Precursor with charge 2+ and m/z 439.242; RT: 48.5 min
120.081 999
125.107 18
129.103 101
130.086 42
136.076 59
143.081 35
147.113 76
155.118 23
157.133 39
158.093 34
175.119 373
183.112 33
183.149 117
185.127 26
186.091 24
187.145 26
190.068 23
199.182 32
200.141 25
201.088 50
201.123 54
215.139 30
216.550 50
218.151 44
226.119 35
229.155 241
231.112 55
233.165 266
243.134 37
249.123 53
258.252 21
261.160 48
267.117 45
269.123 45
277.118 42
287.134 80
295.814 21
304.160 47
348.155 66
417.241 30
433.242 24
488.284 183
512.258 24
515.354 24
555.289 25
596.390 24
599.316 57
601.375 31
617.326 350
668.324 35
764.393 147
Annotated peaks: {"147.113": "y1", "764.393": "y6", "261.160": "b2", "617.326": "b5", "129.103": "y1-H2O", "130.086": "y1-NH3", "599.316": "b5-H2O", "233.165": "a2", "120.081": "F immonium"}
First choice: LFLQDNK, tentative, 50%
Precursor neutral mass: 876.469 Da

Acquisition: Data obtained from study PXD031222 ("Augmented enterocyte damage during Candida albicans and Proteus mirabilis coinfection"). Species listed for the study: Candida albicans and Proteus mirabilis HI4320. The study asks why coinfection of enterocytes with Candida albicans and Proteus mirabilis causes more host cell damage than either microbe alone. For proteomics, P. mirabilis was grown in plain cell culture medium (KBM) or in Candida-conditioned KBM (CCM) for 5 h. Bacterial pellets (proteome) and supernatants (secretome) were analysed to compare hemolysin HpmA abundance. Experimental condition: strain: HI4320; medium: KBM cell culture medium; treatment: none (unconditioned medium); time: 5 h. Protease used: trypsin. Instrument of acquisition: Q Exactive HF.